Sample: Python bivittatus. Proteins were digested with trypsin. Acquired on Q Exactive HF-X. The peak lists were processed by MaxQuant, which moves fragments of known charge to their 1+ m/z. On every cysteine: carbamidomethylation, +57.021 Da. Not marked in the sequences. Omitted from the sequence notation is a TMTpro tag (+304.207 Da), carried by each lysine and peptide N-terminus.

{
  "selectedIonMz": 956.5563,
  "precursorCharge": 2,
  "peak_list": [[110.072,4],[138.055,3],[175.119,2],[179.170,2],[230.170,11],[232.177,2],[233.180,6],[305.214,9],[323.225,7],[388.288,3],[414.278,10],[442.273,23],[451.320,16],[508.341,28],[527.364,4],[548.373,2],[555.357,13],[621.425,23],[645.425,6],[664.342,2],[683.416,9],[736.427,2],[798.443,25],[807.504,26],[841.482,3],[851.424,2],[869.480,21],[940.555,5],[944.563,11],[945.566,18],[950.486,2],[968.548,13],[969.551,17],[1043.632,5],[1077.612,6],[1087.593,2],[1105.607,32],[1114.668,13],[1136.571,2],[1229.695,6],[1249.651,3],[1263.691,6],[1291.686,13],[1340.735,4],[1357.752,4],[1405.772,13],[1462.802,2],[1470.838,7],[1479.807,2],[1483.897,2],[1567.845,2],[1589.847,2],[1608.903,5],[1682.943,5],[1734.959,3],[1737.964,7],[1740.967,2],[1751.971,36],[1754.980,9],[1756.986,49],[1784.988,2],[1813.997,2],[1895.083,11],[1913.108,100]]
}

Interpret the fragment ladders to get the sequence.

Precursor m/z = 956.5563, charge = 2+, neutral mass = 1911.098 Da.

The y series is read from the C-terminus and starts from water plus a proton (19.018):
y1 451.320: +432.302 = K(+304.21)
y2 508.341: +57.021 = G
y3 621.425: +113.084 = L/I
y4 807.504: +186.079 = W
y5 944.563: +137.059 = H
y6 1043.632: +99.069 = V
y7 1114.668: +71.036 = A
y8 1229.695: +115.027 = D
y9 1357.752: +128.057 = Q
y10 1470.838: +113.086 = L/I
Difference between MH+ and the last y ion: 441.27 = H with the terminal +304.21

From a start of one proton (1.007), the b ions read from the N-terminal end:
b1 442.273: +441.266 = H with the terminal +304.21
b2 555.357: +113.084 = L/I
b3 683.416: +128.059 = Q
b4 798.443: +115.027 = D
b5 869.480: +71.037 = A
b6 968.548: +99.068 = V
b7 1105.607: +137.059 = H
b8 1291.686: +186.079 = W
Gap from the last b ion to MH+ - H2O: 602.41 = a stretch that the mass alone does not identify

Match: HIQDAVHWLGK, calculated mass 1911.098 Da. The steps do not tell L from I, so the letters chosen there are not shown by the ladders.

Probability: 99%
Ions assigned: b7 (1105.61); y2 (508.34); y4 (807.50); b4 (798.44); b1 (442.27); y3 (621.43); b5 (869.48); y1 (451.32); b8 (1291.69); b2 (555.36); b6 (968.55); y7 (1114.67); y5 (944.56); a1 (414.28); tag ion (305.21); b3 (683.42); y10 (1470.84); a8 (1263.69); a7 (1077.61); y8 (1229.70); y6 (1043.63); a6 (940.56); y9 (1357.75); immonium H (110.07); y9-NH3 (1340.74); a2 (527.36); a5 (841.48); b7-H2O (1087.59)